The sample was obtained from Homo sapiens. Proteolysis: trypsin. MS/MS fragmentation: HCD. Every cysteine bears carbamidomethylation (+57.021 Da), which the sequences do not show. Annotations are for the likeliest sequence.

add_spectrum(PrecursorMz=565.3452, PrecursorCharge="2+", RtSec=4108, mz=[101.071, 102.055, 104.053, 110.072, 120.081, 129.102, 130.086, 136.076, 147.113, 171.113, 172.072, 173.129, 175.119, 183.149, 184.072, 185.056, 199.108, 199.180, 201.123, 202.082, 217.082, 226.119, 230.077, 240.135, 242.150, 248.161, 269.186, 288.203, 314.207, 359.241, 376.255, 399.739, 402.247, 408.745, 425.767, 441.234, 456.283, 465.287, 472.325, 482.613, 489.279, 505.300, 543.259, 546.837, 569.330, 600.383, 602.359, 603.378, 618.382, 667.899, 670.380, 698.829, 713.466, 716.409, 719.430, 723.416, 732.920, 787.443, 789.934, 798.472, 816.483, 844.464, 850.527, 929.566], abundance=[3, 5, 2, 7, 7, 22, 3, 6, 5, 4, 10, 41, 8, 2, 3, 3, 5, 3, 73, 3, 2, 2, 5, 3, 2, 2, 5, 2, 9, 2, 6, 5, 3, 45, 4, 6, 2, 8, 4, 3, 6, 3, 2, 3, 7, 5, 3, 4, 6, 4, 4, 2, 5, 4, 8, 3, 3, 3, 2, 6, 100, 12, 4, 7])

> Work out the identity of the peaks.
147.113 is y1 | 248.161 is y2 | 376.255 is y3 | 505.300 is y4 | 618.382 is y5 | 719.430 is y6 | 816.483 is y7 | 408.745 is y7++ | 929.566 is y8 | 465.287 is y8++ | 201.123 is b2 | 314.207 is b3 | 129.102 is y1-H2O | 130.086 is y1-NH3 | 798.472 is y7-H2O | 399.739 is y7-H2O++ | 456.283 is y8-H2O++ | 173.129 is a2 | 171.113 is int PT-CO | 199.108 is int PT | 441.234 is int PTLE | 569.330 is int PTLEK | 670.380 is int PTLEKT | 102.055 is immonium E

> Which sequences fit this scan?
SLIPTLEKTK
Assignment confidence: confident
Alternatives: none

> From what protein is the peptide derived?
Pumilio homolog 3 (PUM3, Q15397), residues 624 to 633.